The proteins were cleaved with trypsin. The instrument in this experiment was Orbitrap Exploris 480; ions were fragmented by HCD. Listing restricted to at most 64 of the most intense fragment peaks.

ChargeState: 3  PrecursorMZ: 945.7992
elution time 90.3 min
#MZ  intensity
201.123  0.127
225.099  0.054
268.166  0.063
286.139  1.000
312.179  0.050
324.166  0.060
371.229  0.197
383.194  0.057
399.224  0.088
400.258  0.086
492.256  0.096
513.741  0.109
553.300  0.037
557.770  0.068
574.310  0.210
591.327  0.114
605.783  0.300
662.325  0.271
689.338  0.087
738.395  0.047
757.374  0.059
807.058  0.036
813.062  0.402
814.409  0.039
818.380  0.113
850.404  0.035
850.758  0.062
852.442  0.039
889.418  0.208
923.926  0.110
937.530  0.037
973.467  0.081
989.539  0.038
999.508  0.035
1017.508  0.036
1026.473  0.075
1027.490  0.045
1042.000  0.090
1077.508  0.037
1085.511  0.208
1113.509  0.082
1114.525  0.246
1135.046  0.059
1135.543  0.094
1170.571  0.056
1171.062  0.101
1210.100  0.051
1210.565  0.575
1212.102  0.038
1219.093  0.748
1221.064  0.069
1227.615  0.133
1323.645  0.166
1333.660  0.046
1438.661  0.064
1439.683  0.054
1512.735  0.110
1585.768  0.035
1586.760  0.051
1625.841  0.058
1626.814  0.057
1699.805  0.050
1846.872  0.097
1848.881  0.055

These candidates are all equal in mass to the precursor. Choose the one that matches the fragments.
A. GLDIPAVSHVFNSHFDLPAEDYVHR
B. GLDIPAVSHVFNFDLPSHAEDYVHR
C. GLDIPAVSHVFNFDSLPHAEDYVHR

B, namely GLDIPAVSHVFNFDLPSHAEDYVHR. For the b and y ions, the match counts are 19 for A, 29 for B and 25 for C.

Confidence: 99%
Peak assignments: int(SH) = 225.099, int(PAV) = 268.166, b3 = 286.139, y2 = 312.179, int(VSH) = 324.166, a4 = 371.229, b4 = 399.224, int(PAVSH) = 492.256, y8 2+ = 513.741, y4 = 574.310, int(PAVSHV) = 591.327, y10 2+ = 605.783, y11 2+ = 662.325, y5 = 689.338, y6 = 818.380, y14 2+ = 850.404, y22 3+ = 850.758, y7 = 889.418, y15 2+ = 923.926, y16 2+ = 973.467, b10 = 989.539, y8 = 1026.473, y17 2+ = 1042.000, y18 2+ = 1085.511, y9 = 1113.509, y19 2+ = 1135.046, y19 2+ isotope = 1135.543, y20 2+ = 1170.571, y21-H2O 2+ = 1210.100, y10 = 1210.565, y21 2+ = 1219.093, y11 = 1323.645, y12 = 1438.661, b14 = 1512.735, y13 = 1585.768, y13 isotope = 1586.760, b15 = 1625.841, y14 = 1699.805, y15 = 1846.872